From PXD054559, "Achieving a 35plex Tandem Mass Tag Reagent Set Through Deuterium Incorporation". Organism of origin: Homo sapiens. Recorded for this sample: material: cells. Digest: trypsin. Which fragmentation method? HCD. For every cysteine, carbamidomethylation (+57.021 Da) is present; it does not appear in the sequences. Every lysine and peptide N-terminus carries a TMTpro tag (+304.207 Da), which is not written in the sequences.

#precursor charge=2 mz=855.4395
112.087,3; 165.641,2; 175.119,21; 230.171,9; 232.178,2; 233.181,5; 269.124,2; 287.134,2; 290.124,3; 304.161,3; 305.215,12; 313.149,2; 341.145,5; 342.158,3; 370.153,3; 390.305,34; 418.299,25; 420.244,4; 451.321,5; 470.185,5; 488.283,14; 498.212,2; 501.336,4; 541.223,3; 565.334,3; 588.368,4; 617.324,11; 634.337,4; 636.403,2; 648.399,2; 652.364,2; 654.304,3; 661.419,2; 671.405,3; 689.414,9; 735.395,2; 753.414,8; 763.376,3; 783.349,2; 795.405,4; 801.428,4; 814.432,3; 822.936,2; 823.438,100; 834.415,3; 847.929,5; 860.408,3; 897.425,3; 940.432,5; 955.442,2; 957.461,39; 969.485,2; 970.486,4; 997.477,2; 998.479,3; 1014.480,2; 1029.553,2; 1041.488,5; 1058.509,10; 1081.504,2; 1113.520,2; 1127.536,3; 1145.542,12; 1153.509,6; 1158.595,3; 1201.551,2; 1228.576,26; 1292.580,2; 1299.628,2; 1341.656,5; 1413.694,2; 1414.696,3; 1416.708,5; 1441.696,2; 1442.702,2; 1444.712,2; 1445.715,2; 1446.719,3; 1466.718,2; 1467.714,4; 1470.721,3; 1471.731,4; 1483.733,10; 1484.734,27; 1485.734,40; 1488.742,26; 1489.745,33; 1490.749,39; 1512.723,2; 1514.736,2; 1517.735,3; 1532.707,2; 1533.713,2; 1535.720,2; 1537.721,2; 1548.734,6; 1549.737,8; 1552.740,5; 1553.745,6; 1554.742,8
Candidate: IM[Oxidation]STPGGEEAIER
Probability correct: 0.99
Lower-ranked matches: none in contention
Modifications: oxidation on M2 | Chemical formula: C65[13C]7H121N17[15N]2O26S | Precursor error: +1.1 ppm | Matched intensity: 51% | Cleavages seen: 9 of 12 | From protein: Kinesin-like protein KIF1B (KIF1B, O60333) | Location: 464-476 | Species: Homo sapiens | Neutral mass: 1708.864 Da
Assigned peaks:
112.09  immonium R-NH3
175.12  y(1)
287.13  y(2)-NH3
304.16  y(2)
305.22  cleaved tag
313.15  internal TPGG
341.15  internal PGGE
390.31  a(1)
418.30  b(1)
470.19  internal PGGEE
488.28  y(4)
501.34  b(2)-CH4SO
541.22  internal PGGEEA
565.33  b(2)
588.37  b(3)-CH4SO
617.32  y(5)
652.36  b(3)
689.41  b(4)-CH4SO
735.40  b(4)-H2O
753.41  b(4)
823.44  p-CH4SO(2+)
860.41  y(8)
940.43  y(9)-NH3
957.46  y(9)
1029.55  b(8)-CH4SO
1041.49  y(10)-NH3
1058.51  y(10)
1127.54  y(11)-H2O
1145.54  y(11)
1158.60  b(9)-CH4SO
1228.58  y(12)-CH4SO
1292.58  y(12)
1517.74  b(12)-H2O